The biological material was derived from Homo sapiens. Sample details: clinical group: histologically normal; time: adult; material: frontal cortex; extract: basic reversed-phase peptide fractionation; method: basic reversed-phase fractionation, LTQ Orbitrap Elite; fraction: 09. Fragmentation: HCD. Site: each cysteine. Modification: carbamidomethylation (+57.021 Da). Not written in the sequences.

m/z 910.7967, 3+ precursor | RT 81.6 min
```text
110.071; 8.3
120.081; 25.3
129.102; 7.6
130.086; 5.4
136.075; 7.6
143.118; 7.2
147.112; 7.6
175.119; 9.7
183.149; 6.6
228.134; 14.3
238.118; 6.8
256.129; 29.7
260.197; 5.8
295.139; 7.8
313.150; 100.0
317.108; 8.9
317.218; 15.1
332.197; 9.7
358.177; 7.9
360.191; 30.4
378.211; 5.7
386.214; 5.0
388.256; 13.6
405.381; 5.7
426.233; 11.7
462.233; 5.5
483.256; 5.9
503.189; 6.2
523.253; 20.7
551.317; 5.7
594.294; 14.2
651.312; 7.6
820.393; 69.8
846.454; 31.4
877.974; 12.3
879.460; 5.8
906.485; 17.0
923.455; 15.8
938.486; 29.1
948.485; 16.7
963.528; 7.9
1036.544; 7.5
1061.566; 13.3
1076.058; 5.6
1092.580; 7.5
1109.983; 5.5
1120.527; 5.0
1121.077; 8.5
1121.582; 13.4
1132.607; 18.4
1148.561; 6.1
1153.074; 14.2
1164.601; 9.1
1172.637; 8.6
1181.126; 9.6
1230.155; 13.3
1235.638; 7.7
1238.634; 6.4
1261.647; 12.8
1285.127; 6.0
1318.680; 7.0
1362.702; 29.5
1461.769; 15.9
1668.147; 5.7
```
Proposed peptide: (carb)-N(deam)IGIGGSDLGPLMVTEALKPYSSGGPR (confidence 0.90)
PTMs: carbamylation on the N-terminus and deamidation on N1
Theoretical neutral mass: 2729.3694 Da
Intensity explained: 25%
Backbone bonds with an ion: 9 of 26
From protein: Glucose-6-phosphate isomerase (GPI, P06744)
Species: Homo sapiens
Neutral mass: 2729.368 Da
Matched peaks: 175.12 = y1 | 386.21 = y4 | 820.39 = y8 | 948.49 = y9 | 1061.57 = y10 | 1132.61 = y11 | 1261.65 = y12 | 1362.70 = y13 | 1461.77 = y14 | 228.13 = int. GIG | 317.11 = int. GGSD | 136.08 = Y immonium